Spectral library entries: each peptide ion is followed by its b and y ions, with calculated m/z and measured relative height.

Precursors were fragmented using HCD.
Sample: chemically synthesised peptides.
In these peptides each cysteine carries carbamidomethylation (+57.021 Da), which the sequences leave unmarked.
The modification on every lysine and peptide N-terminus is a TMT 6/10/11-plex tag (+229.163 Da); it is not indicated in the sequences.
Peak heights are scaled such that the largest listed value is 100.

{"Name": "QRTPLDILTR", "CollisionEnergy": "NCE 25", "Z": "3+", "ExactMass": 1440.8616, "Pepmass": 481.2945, "mass_to_charge": [175.119,257.669,276.167,308.192,358.229,389.251,413.261,414.253,464.777,470.774,502.335,527.316,542.827,583.858,617.362,634.382,730.446,827.499,928.546], "abundance": [20,11,3,13,2,7,4,6,2,100,50,11,1,23,16,22,4,13,4], "ion": ["y1","b2^2+","y2","b3^2+","b1","y3","b5^2+","y7^2+","y8^2+","b6^2+","y4","b7^2+","y9^2+","b8^2+","y5","b9^2+","y6","y7","y8"]}

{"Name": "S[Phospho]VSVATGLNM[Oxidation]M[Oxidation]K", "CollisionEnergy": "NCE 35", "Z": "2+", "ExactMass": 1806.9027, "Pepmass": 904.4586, "mass_to_charge": [376.276,397.169,496.237,523.311,583.269,670.347,682.337,753.375,784.389,954.495,1024.528,1055.543,1126.580,1138.571,1312.680], "abundance": [100,97,5,18,9,7,16,32,8,10,9,8,8,6,5], "ion": ["y1","b1","b2","y2","b3","y3","b4","b5","y4","y6","b8","y7","y8","b9","y10"]}

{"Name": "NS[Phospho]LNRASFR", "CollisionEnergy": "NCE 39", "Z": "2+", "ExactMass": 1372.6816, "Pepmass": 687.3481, "mass_to_charge": [175.119,322.187,344.213,409.219,432.246,447.723,480.257,511.211,636.358,750.401,863.485,965.477], "abundance": [100,13,85,14,7,3,33,2,7,5,6,8], "ion": ["y1","y2","b1","y3","y7^2+","b5^2+","y4","b2","y5","y6","y7","b6"]}

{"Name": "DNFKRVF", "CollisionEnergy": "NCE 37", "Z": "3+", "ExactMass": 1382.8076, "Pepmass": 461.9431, "mass_to_charge": [166.086,265.155,345.197,389.760,421.256,459.240,463.295,482.287,520.316], "abundance": [23,8,75,6,8,92,32,85,100], "ion": ["y1","y2","b1","y4^2+","y3","b2","y5^2+","b4^2+","y6^2+"]}

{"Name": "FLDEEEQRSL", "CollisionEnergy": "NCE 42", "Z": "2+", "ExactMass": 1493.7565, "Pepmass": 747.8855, "mass_to_charge": [132.102,219.134,375.235,377.239,490.323,503.294,605.350,632.336,638.822,734.392,761.379,863.435,890.421,992.477,1005.448,1118.532,1120.536], "abundance": [6,10,7,50,21,49,100,20,5,61,17,61,57,31,22,18,10], "ion": ["y1","y2","y3","b1","b2","y4","b3","y5","b8^2+","b4","y6","b5","y7","b6","y8","y9","b7"]}